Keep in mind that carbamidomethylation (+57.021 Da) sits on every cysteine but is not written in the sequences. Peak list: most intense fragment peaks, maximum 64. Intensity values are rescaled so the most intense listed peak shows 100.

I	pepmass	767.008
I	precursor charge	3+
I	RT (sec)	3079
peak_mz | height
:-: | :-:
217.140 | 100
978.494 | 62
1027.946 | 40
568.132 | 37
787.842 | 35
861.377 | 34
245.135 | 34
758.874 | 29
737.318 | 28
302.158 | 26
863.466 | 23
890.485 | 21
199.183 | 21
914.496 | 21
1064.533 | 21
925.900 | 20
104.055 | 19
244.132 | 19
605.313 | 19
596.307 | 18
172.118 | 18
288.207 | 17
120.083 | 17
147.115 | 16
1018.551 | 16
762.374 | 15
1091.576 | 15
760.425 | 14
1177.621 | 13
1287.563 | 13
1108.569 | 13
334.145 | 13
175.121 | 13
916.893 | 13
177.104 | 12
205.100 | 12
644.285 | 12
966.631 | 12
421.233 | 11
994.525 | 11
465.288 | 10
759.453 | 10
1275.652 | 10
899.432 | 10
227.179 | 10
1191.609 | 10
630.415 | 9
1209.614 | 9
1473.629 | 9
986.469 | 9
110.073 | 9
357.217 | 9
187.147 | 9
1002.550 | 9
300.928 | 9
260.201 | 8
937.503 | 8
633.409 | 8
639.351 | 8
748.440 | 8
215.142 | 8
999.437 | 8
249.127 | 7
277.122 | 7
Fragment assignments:
* 175.121 = y1 +R
* 288.207 = y2 +L
* 762.374 = y6
* 899.432 = y7 +H
* 986.469 = y8 +S
* 1287.563 = y11 +GDE
* 644.285 = y11^2
* 1473.629 = y13 +GE
* 737.318 = y13^2
* 787.842 = y14^2 +T
* 861.377 = y15^2 +F
* 925.900 = y16^2 +E
* 999.437 = y17^2 +F
* 1027.946 = y18^2 +G
* 245.135 = b2 +ML
* 302.158 = b3 +G
* 916.893 = y16-H2O^2
* 217.140 = a2
* 177.104 = int(GF-CO)
* 205.100 = int(GF)
* 249.127 = int(FT)
* 277.122 = int(FE)
* 334.145 = int(GFE)
* 104.055 = imm M
* 110.073 = imm H
* 120.083 = imm F
Candidates, best first:
* MLGFEFTGEGDESHSEEELR (confident, 99%)
Formula: C97H143N25O38S; Cleavages seen: 12 of 19; Observed mass: 2298.002 Da; Residues whose order the peaks leave open: M1-L2, G8-E9, G10-E12, S15-E18
Probable co-eluting peptide: TAAILGGPWAAQSYK/2 at m/z 767.42, with y1 147.115, b3 244.132, b4 357.217, y10 1064.533, y11 1177.621

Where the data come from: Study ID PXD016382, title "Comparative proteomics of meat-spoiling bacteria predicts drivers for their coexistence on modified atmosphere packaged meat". Experimental condition: material: bacterial cells; medium: meat simulation medium; time: exponential growth phase. The peptides come from proteins digested with trypsin. MS/MS on Q Exactive HF-X, fragmentation by HCD.